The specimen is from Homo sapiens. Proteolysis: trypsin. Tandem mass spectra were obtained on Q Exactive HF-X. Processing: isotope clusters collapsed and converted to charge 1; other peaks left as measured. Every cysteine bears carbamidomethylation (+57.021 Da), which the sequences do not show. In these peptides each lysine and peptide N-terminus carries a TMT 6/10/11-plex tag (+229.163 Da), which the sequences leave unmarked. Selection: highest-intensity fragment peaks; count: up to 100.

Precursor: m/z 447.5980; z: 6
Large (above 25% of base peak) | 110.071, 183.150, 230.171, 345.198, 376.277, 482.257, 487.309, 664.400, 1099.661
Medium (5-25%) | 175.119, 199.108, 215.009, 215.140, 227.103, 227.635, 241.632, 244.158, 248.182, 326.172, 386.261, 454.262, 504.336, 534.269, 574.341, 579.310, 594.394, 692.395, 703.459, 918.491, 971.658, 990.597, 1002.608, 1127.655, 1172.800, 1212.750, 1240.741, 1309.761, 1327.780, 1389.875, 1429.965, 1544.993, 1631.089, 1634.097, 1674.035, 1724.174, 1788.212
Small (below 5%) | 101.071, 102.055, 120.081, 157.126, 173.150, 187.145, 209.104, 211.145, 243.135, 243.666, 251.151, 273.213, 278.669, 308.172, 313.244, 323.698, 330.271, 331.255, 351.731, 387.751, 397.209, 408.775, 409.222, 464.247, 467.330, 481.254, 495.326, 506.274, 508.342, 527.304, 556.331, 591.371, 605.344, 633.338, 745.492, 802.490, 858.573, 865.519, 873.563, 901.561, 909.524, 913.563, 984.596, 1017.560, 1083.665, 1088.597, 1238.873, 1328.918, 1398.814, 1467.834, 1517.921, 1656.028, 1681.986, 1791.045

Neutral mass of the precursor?
2679.544 Da, calculated as (m/z − 1.00728) × 6.

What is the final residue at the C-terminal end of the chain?
The residue is lysine (K).

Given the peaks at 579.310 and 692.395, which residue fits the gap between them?
A residue mass of 113.084, that of leucine or isoleucine (L/I), matches the observed gap of 113.085.

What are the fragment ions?
y1 +K (376.277) | y2 +Q (504.336) | y3 +S (591.371) | b1 +D (345.198) | b2 +H (482.257) | b2++ (241.632) | b3 +P (579.310) | b4 +L (692.395) | b6 +PE (918.491) | b7 +V (1017.560) | b8 +A (1088.597) | b9+++ +H (409.222) | b11 +VK (1681.986) | y2-NH3 (487.309) | y2-NH3++ (244.158) | y3-NH3 (574.341) | b2-H2O (464.247) | a2 (454.262) | a4 (664.400) | int. VAH (308.172) | int. PEV (326.172) | int. PEVA (397.209) | int. PEVAH (534.269) | int. HVK (594.394) | int. PEVAHV (633.338) | imm(Q) (101.071) | imm(E) (102.055) | imm(H) (110.071) | cleaved tag (230.171)

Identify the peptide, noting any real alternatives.
DHPLPEVAHVKHLSASQK
Match confidence: secure
Other candidates: nothing close

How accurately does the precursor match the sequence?
Against the calculated m/z of 447.5978, the error is +0.5 ppm.